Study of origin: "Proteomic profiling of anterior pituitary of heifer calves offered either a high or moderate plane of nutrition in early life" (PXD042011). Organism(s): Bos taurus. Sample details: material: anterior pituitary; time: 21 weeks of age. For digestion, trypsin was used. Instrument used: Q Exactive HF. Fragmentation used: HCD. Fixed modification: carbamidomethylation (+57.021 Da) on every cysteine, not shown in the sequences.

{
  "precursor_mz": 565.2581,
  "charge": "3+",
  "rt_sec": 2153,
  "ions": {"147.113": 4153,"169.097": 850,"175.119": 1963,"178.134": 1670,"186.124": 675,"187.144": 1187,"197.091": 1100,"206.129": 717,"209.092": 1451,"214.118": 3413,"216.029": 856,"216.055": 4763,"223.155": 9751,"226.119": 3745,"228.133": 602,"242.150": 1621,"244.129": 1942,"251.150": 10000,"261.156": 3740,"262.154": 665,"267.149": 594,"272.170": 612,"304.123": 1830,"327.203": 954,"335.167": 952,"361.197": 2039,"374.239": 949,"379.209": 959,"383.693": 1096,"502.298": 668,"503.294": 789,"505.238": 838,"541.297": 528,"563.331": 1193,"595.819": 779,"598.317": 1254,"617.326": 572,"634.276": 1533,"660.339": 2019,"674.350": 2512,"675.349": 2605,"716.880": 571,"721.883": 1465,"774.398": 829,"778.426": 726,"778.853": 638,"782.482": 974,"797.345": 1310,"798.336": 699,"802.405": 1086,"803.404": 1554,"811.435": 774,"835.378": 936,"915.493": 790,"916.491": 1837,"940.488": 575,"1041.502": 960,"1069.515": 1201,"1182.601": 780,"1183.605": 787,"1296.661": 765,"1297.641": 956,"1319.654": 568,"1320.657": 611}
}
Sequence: HMRFPPMYEENSR
Estimated confidence: 90%
Formula: C73H108N22O21S2
Calculated monoisotopic mass: 1692.7501 Da
Precursor error: +1.4 ppm
Matched intensity: 9%
Protein: Secretogranin-2 (SCG2, P20616)
Position in protein: 162-174
Taxon: Bos taurus
Neutral mass: 1692.752 Da
Ions assigned: y1 = 175.119, y2 = 262.154, b5++ = 335.167, b6++ = 383.693, y4 = 505.238, y5 = 634.276, y12++ = 778.853, y6 = 797.345
Looks chimeric with: VNLQGDIVDR, charge 2, m/z 564.80; its peaks: b2 = 214.118, b3 = 327.203, y4 = 502.298, y5 = 617.326, y6 = 674.350, y7 = 802.405, y8 = 915.493